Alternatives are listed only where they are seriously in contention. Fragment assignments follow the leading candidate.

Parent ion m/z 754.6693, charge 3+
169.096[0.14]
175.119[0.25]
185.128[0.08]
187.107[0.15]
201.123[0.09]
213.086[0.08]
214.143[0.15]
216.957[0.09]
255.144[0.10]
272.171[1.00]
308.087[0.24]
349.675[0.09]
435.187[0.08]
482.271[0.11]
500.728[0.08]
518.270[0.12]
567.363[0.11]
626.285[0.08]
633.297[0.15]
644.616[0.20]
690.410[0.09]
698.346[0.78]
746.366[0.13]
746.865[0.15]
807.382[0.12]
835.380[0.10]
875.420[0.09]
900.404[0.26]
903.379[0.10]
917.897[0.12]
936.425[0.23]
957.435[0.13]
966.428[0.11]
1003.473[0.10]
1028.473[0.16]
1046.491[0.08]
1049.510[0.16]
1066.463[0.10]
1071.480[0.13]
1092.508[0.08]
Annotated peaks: y1 175.119 | y2 272.171 | y6 698.346 | y6²⁺ 349.675 | y8 900.404 | y9 1028.473 | b2 169.096 | b8 957.435 | b9 1071.480 | y2-NH3 255.144 | int(DP) 213.086
Proposed sequence: APPRDYQENYQSDPEAEPR
Match confidence: high, 90%
Next best: -
Mods: none
Theoretical neutral mass: 2260.9985 Da
Mass error: -5.5 ppm
Backbone bonds with an ion: 8 of 18
From protein: Y-box-binding protein 1 (ybx1, B5DE31)
Residues: 133-151
Taxon: Danio rerio
Neutral mass: 2260.986 Da

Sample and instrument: Biological source: Danio rerio. Experimental condition: material: whole brain homogenate. The protein sample was treated with trypsin for digestion. The mass spectrometer was Q Exactive.